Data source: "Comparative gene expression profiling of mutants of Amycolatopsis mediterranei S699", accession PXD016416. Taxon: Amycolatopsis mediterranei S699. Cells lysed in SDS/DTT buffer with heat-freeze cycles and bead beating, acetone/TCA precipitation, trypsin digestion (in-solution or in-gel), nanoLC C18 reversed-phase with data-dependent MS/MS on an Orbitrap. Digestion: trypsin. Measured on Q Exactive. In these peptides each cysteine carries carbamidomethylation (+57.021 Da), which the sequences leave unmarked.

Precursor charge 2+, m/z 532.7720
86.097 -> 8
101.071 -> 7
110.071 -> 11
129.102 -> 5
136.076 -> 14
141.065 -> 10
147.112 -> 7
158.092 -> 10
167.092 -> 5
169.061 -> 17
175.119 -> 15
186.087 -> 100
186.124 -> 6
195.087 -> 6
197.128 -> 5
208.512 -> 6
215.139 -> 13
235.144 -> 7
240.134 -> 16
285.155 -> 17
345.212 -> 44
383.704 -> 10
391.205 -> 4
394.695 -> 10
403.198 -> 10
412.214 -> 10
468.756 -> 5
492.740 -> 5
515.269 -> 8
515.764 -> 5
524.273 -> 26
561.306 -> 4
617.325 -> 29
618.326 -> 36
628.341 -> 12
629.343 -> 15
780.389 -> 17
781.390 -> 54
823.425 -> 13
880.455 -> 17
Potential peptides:
1) ANVYGSQPTK	confident, 99%
Modified residues: none | Molecular formula: C46H73N13O16 | Share of listed intensity explained: 43% | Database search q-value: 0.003 | Protein: YncI copper-binding domain-containing protein (RAM_00475, A0A9R0NQ68) | Neutral mass: 1063.529 Da
Explained peaks:
101.071 → imm(Q)
129.102 → y1-H2O
136.076 → imm(Y)
147.112 → y1
158.092 → a2
169.061 → b2-NH3
186.087 → b2
285.155 → b3
345.212 → y3
617.325 → y6
780.389 → y7